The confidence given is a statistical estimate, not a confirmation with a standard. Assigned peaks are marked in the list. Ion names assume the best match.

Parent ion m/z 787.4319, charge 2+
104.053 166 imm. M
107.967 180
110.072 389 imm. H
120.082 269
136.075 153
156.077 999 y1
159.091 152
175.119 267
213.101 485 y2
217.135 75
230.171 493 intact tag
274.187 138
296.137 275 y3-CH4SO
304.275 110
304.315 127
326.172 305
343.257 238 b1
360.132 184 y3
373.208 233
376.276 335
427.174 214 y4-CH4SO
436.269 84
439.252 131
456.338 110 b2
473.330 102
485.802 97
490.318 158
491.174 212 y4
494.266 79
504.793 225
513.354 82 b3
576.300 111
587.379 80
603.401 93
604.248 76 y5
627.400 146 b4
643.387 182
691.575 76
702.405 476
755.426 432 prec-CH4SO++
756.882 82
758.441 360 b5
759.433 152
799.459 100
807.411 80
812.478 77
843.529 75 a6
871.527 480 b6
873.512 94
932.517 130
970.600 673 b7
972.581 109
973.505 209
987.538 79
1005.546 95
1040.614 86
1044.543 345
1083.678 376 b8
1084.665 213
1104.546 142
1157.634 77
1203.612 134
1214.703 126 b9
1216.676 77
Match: (+229.16)-LLGNMIVIMM(+15.99)GH
Chance of being right: 98%
Molecular formula: C66[13C]4H121N16[15N]O17S3
Theoretical neutral mass: 1572.8393 Da
Intensity explained: 50%
Bonds covered: 11 of 11
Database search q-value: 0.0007
Cleavage: one end was not made by the enzyme
Order not fixed by the main ion series: none

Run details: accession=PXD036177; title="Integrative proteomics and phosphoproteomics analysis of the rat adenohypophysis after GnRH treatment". This sample is of Rattus norvegicus origin. Digested with trypsin. Instrument: Q Exactive HF; fragmentation: HCD.